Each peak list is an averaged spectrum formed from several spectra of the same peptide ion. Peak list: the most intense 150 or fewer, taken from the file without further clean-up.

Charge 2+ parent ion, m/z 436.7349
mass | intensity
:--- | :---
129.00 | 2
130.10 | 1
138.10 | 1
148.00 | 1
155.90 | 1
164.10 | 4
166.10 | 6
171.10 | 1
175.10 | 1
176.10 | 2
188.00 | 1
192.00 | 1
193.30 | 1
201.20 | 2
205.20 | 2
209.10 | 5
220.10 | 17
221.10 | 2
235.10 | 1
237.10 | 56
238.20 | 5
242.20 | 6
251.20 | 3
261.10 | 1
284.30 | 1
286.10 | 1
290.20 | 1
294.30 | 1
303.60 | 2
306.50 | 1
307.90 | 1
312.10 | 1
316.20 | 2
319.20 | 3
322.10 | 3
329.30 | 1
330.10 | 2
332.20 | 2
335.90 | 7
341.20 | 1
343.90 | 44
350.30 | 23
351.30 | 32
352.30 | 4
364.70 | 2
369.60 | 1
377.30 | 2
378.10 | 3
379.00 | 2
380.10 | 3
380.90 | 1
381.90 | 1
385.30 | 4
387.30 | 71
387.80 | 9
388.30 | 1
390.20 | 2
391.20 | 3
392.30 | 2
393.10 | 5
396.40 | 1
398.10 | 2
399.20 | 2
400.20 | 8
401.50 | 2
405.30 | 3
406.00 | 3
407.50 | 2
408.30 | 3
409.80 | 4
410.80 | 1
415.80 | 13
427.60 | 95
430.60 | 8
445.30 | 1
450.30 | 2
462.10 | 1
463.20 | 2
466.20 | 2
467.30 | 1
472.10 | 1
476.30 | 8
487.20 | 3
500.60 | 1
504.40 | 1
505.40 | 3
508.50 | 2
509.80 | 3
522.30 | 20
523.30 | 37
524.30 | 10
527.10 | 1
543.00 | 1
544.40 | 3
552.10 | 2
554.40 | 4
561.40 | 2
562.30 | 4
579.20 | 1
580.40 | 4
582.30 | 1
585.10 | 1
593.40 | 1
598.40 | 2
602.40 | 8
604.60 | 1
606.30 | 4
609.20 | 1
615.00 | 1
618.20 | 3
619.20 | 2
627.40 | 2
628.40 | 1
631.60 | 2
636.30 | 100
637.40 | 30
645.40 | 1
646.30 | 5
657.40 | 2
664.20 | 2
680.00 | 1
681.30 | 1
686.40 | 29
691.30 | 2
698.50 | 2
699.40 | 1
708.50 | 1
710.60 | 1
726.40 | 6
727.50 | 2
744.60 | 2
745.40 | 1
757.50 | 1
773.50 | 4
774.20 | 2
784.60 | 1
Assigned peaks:
- 209.10: a2
- 220.10: b2-NH3
- 237.10: b2
- 332.20: b3-H2O
- 350.30: b3
- 351.30: y3
- 352.30: y3 isotope
- 387.30: y7 2+
- 427.60: parent-H2O 2+
- 466.20: y4
- 522.30: b5
- 523.30: y5
- 524.30: y5 isotope
- 636.30: y6
- 637.40: y6 isotope
- 726.40: b7
- 727.50: b7 isotope
- 773.50: y7
Best hit: VHIGDGFK (0.99)
Calculated monoisotopic mass: 871.4552 Da | Matched intensity: 61% | From protein: Spermidine synthase (SPBC12C2.07c, Q09741) | Order taken from the database: G6-F7

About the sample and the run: The analysed material came from Schizosaccharomyces pombe. Peptides were fragmented with CID. Fragments were measured at unit resolution, so match them within 0.5 m/z.